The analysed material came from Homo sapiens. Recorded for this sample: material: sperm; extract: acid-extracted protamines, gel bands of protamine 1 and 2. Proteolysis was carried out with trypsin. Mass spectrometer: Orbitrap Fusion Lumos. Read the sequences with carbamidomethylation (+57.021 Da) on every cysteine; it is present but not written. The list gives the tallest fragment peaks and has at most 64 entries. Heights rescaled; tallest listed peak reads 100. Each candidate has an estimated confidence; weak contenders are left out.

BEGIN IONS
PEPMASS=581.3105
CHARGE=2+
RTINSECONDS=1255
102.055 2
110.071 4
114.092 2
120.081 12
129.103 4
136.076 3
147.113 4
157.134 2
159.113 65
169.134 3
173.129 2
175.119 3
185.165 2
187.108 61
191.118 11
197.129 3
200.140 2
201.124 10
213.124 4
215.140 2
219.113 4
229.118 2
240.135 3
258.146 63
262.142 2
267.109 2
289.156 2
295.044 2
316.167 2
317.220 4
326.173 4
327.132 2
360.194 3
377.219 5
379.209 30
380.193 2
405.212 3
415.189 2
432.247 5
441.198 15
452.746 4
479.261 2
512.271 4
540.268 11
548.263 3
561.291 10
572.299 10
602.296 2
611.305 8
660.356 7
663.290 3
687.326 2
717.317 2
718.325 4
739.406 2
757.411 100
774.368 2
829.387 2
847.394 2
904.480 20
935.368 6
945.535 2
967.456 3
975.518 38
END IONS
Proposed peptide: SVAFPVEDVAK
Reliability: 0.99
Calculated mass: 1160.6077 Da | Mass error: -1.1 ppm | Explained intensity: 85% | Bonds covered: 8 of 10 | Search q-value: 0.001 | Species: Homo sapiens | Specificity: one end was not made by the enzyme
Ion assignments:
102.055 → imm(E)
120.081 → imm(F)
129.103 → y1-H2O
147.113 → y1
159.113 → a2
169.134 → internal PV-CO
187.108 → b2
191.118 → internal AF-CO
197.129 → internal PV
200.140 → y2-H2O
201.124 → y2-NH3
219.113 → internal AF
229.118 → internal VE
240.135 → b3-H2O
258.146 → b3
316.167 → internal AFP
317.220 → y3
326.173 → internal PVE
377.219 → a4
379.209 → y7 2+
405.212 → b4
432.247 → y4
441.198 → internal PVED
452.746 → y8 2+
479.261 → y9-H2O 2+
540.268 → internal PVEDV
561.291 → y5
611.305 → internal PVEDVA
660.356 → y6
739.406 → y7-H2O
757.411 → y7
904.480 → y8
975.518 → y9